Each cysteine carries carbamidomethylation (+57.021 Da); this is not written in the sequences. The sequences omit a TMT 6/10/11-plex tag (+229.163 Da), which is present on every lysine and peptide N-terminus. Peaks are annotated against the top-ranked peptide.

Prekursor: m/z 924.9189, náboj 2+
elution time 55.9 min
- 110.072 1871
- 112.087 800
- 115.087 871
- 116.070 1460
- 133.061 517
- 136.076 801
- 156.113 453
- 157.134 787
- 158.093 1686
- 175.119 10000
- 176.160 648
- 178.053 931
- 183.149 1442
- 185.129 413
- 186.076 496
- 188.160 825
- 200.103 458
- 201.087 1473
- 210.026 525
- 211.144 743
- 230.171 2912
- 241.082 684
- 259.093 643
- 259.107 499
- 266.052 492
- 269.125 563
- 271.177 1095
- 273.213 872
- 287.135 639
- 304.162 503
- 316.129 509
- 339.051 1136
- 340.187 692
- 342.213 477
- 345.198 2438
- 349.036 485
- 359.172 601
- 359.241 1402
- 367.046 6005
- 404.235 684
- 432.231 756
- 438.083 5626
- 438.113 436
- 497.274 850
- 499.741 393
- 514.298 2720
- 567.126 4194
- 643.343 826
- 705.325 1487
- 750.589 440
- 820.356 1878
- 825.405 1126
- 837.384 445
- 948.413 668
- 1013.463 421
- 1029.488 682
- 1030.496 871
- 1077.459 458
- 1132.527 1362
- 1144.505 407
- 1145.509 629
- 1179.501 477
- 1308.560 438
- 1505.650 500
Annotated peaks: y1 +R (175.119); y2 +E (304.162); y4 +PL (514.298); y5 +E (643.343); y8 +QEE (1029.488); y9 +D (1144.505); b1 +D (345.198); b2 +S (432.231); b5 +GTD (705.325); b6 +D (820.356); b7 +Q (948.413); b8 +E (1077.459); y1-NH3 (158.093); y2-NH3 (287.135); y4-NH3 (497.274); a2 (404.235); int EPL (340.187); immonium R-NH3 (112.087); tag ion (230.171); y8 M+1 (1030.496)
Best hit: DSGTDDQEEEPLER
Certainty: very high, 99%
Other candidates: none found
Modified residues: only the fixed ones
Molecular formula: C71[13C]4H118N19[15N]O34
Monoisotopic mass: 1847.8224 Da
Protein match: Ribonuclease H2 subunit C (RNASEH2C, Q8TDP1)
Protein positions: 101-114

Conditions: Sampled organism(s): Homo sapiens. Conditions of this sample: strain: KKU-100; material: biliary tract cancer cells; extract: whole proteome. The protease used was trypsin. Instrument of acquisition: Q Exactive.